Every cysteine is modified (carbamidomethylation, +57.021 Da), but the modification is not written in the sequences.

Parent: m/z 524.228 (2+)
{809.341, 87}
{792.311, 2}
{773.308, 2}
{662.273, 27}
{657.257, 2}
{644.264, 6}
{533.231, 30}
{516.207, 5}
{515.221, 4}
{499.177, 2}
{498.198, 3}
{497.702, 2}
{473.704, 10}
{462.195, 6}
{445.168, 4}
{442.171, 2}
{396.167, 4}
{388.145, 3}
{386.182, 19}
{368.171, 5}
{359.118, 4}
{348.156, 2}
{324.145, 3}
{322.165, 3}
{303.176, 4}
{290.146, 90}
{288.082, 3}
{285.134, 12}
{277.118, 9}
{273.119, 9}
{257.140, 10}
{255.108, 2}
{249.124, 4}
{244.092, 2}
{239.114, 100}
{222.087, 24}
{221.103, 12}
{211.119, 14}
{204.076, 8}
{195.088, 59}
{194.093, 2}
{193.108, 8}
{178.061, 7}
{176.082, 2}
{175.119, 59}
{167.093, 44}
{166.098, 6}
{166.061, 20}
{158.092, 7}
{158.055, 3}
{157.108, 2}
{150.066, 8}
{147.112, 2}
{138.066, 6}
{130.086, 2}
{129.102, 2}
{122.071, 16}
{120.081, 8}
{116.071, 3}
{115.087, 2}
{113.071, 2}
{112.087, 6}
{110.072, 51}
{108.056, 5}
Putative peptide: THFEAGDDR [firm]
Modified residues: none; Chemical formula: C43H62N14O17; Theoretical neutral mass: 1046.4417 Da; Intensity explained: 70%; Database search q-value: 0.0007; Residues the ladder does not order: G6-D7
Matched peaks: Imm-H 110.07, Imm-R-NH3 112.09, Imm-F 120.08, y1-H2O 157.11, y1-NH3 158.09, y1 175.12, a2 211.12, b2-H2O 221.10, b2 239.11, int. AGD 244.09, int. FE-CO 249.12, int. HF-CO 257.14, y2-NH3 273.12, int. FE 277.12, int. HF 285.13, int. GDD 288.08, y2 290.15, int. FEA 348.16, int. AGDD 359.12, b3-H2O 368.17, b3 386.18, y3-NH3 388.15, y7-H2O^2 396.17, y4-NH3 445.17, y4 462.20, y8^2 473.70, b4 515.22, y5-NH3 516.21, y5 533.23, y6-H2O 644.26, y6 662.27, y7-NH3 792.31, y7 809.34

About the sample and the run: The specimen is from Arabidopsis thaliana. Digestion protease: trypsin. Instrument: Q Exactive Plus (fragmentation by HCD).